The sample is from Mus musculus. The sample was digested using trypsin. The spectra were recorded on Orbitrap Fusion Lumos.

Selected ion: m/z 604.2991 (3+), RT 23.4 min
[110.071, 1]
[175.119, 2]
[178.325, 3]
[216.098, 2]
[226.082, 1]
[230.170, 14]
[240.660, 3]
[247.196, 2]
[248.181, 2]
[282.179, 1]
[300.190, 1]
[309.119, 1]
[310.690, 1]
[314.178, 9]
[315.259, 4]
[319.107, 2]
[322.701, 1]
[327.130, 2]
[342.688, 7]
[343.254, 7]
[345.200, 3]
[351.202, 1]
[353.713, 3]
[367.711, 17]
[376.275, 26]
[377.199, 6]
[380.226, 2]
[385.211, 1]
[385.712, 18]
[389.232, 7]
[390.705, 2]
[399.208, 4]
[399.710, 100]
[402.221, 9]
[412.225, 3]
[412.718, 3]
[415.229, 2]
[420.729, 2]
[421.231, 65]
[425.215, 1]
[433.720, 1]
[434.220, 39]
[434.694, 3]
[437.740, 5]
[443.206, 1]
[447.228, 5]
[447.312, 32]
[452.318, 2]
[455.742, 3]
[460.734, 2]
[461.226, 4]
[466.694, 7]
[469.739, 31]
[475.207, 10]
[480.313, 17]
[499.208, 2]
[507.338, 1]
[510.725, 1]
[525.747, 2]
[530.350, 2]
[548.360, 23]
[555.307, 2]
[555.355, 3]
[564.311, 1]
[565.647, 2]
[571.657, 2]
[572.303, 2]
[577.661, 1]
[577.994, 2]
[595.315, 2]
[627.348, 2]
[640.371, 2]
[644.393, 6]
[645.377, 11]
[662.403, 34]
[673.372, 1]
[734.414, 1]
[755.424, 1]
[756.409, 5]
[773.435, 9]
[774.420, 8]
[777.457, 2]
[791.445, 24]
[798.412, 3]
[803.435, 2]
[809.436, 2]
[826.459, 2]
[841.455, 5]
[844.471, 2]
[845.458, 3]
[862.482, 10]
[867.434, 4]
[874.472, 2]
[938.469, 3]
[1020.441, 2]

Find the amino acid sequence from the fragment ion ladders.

Precursor m/z 604.2991 at 3+ works out to 1809.875 Da neutral mass.

The y series goes from the C-terminus, and its starting value is water plus a proton (19.018):
y1 376.275: +357.257 = K(+229.16)
y2 447.312: +71.037 = A
y3 548.360: +101.048 = T
y4 662.403: +114.043 = N
y5 791.445: +129.042 = E
y6 862.482: +71.037 = A
MH+ minus the last y ion: 948.40 = a gap that this step does not resolve

Here is the b series, read from the N-terminus and starting from a proton (1.007):
b1 343.254: +342.247 = L/I with the terminal +229.16
b2 480.313: +137.059 = H
b3 627.348: +147.035 = M(+15.99)
b5 798.412: +171.064 = a gap, perhaps G + N
b? 1020.441: +222.029 = a gap that this step does not resolve

The complement of y 862.482 lies 151.00 from b 798.412: C(+47.98)

So far the sequence reads (tmt)-LHM(ox)[gap 171.064]C(triox)AENTAK(tmt), with masses in place of the unread parts. L = Leu or Ile.

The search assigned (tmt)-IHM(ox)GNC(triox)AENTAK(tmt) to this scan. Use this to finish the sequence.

171.064 = GN (calculated 171.064)
Calculated mass 1809.876 Da; observed 1809.875 Da.

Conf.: probable
Marked peaks: 110.071 = immonium H, 216.098 = internal NT, 230.170 = whole tag, 240.660 = b2++, 314.178 = b3++, 315.259 = a1, 319.107 = internal M(ox)GN, 322.701 = y4-H2O++, 342.688 = b4++, 343.254 = b1, 376.275 = y1, 390.705 = b5-H2O++, 399.710 = b5++, 447.312 = y2, 452.318 = a2, 466.694 = b6-NH3++, 475.207 = b6++, 480.313 = b2, 510.725 = b7++, 530.350 = y3-H2O, 548.360 = y3, 627.348 = b3, 644.393 = y4-H2O, 645.377 = y4-NH3, 662.403 = y4, 734.414 = b5-CH4SO, 773.435 = y5-H2O, 774.420 = y5-NH3, 791.445 = y5, 798.412 = b5, 844.471 = y6-H2O, 845.458 = y6-NH3, 862.482 = y6, 1020.441 = b7